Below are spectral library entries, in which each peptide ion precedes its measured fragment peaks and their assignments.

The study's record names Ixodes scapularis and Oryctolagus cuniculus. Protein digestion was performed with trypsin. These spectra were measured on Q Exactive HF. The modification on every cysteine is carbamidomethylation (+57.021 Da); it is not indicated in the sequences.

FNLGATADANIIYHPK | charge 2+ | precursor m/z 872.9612
120.082 <0.61> "imm(F)"
122.082 <0.27>
129.103 <0.18> "y1-H2O"
136.077 <0.14> "imm(Y)"
147.114 <0.09> "y1"
175.120 <0.13>
200.141 <0.06> "internal NL-CO"
217.099 <0.17>
226.156 <0.08> "y2-H2O"
228.135 <0.12> "internal NL"
235.123 <0.09> "internal HP"
244.167 <0.44> "y2"
245.094 <0.21> "b2-NH3"
262.120 <0.94> "b2"
285.159 <0.11> "internal NLG"
301.128 <0.08>
339.170 <0.10>
340.262 <0.23>
345.206 <0.08>
356.196 <0.08> "internal NLGA"
363.216 <0.09> "y3-H2O"
375.205 <0.07> "b3"
381.227 <0.28> "y3"
387.205 <0.06>
414.216 <0.13> "b4-H2O"
415.201 <0.11> "b4-NH3"
441.217 <0.08>
453.346 <1.00>
458.242 <0.17>
486.239 <0.09> "b5-NH3"
503.265 <0.07> "b5"
511.255 <0.06>
544.295 <0.23> "y4"
569.276 <0.12>
586.300 <0.07> "b6-H2O"
587.293 <0.08>
598.331 <0.07>
618.426 <0.13>
657.377 <0.29> "y5"
708.269 <0.10>
770.469 <0.08> "y6"
827.421 <0.10>
831.506 <0.16>
840.417 <0.09>
840.907 <0.11>
844.425 <0.07>
852.450 <0.13>
853.403 <0.07>
857.483 <0.36>
864.441 <0.07> "precursor-NH3²⁺"
865.438 <0.10>
884.510 <0.13> "y7"
898.445 <0.09>
955.547 <0.23> "y8"
999.500 <0.14>
1054.550 <0.14>
1070.569 <0.41> "y9"
1127.553 <0.09>
1141.609 <0.32> "y10"
1242.656 <0.46> "y11"
1313.691 <0.13> "y12"
1352.699 <0.06> "y13-H2O"
1370.717 <0.35> "y13"
1484.796 <0.08>
How sure: 99%

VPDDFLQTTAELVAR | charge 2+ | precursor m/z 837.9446
120.082 <0.19> "imm(F)"
122.082 <0.28>
129.103 <0.14>
130.098 <0.18>
136.077 <0.22>
159.093 <0.07>
169.135 <0.13> "a2"
175.120 <0.20> "y1"
197.130 <0.10> "b2"
199.182 <0.07>
201.125 <0.17>
213.089 <0.25> "internal PD"
216.099 <0.06>
227.177 <0.07>
229.120 <0.06>
242.151 <0.06> "internal LQ"
246.158 <0.16> "y2"
263.104 <0.07> "internal DF"
312.158 <0.07> "b3"
326.174 <0.07>
328.116 <0.72> "internal PDD"
345.227 <0.12> "y3"
376.193 <0.06> "internal DFL"
427.185 <0.19> "b4"
429.181 <0.07>
447.190 <0.21>
457.175 <0.06>
458.311 <0.19> "y4"
475.186 <0.35> "internal PDDF"
506.229 <0.06>
520.282 <0.13>
546.260 <0.26> "a5"
560.274 <0.22>
574.255 <0.12> "b5"
587.358 <0.12> "y5"
588.273 <0.30> "internal PDDFL"
658.392 <0.26> "y6"
659.326 <0.15>
687.342 <0.08> "b6"
716.332 <0.11> "internal PDDFLQ"
746.366 <0.07>
757.489 <0.49>
759.442 <0.50> "y7"
770.389 <0.06>
779.408 <0.09> "y14-H2O²⁺"
780.956 <0.07>
788.411 <0.23> "y14²⁺"
799.358 <0.05>
808.421 <0.07>
815.409 <0.08> "b7"
829.445 <0.10>
860.493 <0.95> "y8"
874.430 <0.06>
955.494 <0.05>
970.542 <0.16> "y9-H2O"
971.526 <0.23> "y9-NH3"
988.551 <1.00> "y9"
1050.644 <0.10>
1056.535 <0.06>
1101.637 <0.57> "y10"
1248.702 <0.22> "y11"
1363.737 <0.10> "y12"
1478.752 <0.24> "y13"
1544.905 <0.05>
How sure: 99%

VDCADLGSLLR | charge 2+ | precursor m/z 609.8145
86.097 <0.61> "imm(L/I)"
101.072 <0.29>
104.071 <0.06>
110.072 <0.12>
120.082 <0.40>
122.082 <0.39>
127.087 <0.05>
129.103 <0.15>
133.044 <0.43> "imm(C(cam))"
133.061 <0.12>
136.077 <0.10>
141.067 <0.07>
143.119 <0.08>
166.087 <0.11>
169.098 <0.22>
171.114 <0.05>
175.120 <0.23> "y1"
183.114 <0.11>
187.109 <0.23> "a2"
187.145 <0.08>
191.119 <0.17>
200.141 <0.06>
201.125 <0.06>
204.082 <0.20>
211.109 <0.07>
215.104 <0.27> "b2"
219.114 <0.11>
221.086 <0.07>
228.136 <0.27>
230.114 <0.05>
232.077 <0.14>
232.131 <0.05>
235.109 <0.07>
239.096 <0.19>
256.095 <0.10>
258.147 <0.05> "internal LGS"
263.141 <0.51>
276.067 <0.17>
284.126 <0.17>
285.011 <0.16>
288.204 <0.08> "y2"
299.064 <0.20>
309.158 <0.08>
337.153 <0.05>
347.104 <0.33> "internal DCA"
355.072 <1.00>
355.164 <0.09>
373.082 <0.05>
373.191 <0.05>
375.136 <0.20> "b3"
389.218 <0.06>
401.289 <0.09> "y3"
403.201 <0.06>
415.038 <0.06>
418.996 <0.06>
462.131 <0.08> "internal DCAD"
488.322 <0.16> "y4"
520.258 <0.05>
545.344 <0.93> "y5"
658.428 <0.43> "y6"
773.457 <0.53> "y7"
844.500 <0.26> "y8"
1004.521 <0.10> "y9"
1119.549 <0.05> "y10"
How sure: 99%